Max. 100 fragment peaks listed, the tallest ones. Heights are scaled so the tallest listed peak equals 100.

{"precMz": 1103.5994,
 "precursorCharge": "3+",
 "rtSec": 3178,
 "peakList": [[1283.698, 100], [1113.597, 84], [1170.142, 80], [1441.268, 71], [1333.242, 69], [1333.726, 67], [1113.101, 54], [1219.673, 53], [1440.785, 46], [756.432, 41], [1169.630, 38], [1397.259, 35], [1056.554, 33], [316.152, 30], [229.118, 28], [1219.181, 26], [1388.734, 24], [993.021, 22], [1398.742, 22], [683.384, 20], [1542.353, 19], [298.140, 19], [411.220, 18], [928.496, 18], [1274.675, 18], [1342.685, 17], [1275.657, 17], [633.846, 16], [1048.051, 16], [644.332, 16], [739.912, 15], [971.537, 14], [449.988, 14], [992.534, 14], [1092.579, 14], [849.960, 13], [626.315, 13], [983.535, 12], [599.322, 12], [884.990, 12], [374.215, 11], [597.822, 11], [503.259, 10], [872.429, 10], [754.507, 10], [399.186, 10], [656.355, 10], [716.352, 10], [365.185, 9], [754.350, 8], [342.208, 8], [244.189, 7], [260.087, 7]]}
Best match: VESLSQVEVILQQSAADIARAELLLEEAQR
Match confidence: 99%
PTMs: none
Precursor error: +4.2 ppm
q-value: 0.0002
What each peak is: {"229.118": "b2", "298.140": "b3-18", "316.152": "b3", "374.215": "y3", "411.220": "b4-18", "503.259": "y4", "626.315": "b6-18", "644.332": "b6", "756.432": "y13^2", "872.429": "b8", "884.990": "y16^2", "928.496": "y17^2", "971.537": "y8", "983.535": "y18-18^2", "992.534": "y18^2", "1048.051": "y19-17^2", "1056.554": "y19^2", "1113.101": "y20^2", "1113.597": "y20^2 13C", "1169.630": "b22^2", "1219.181": "y22^2", "1219.673": "y22^2 13C", "1274.675": "y23-18^2", "1283.698": "y23^2", "1333.242": "y24^2", "1388.734": "y25-17^2", "1397.259": "y25^2", "1440.785": "y26^2"}

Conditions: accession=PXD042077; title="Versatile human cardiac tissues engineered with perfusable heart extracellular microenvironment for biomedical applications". Material from Sus scrofa domesticus was analysed. Recorded for this sample: material: decellularized heart extracellular matrix hydrogel. Digestion: trypsin. Instrument and fragmentation method: Q Exactive HF, HCD.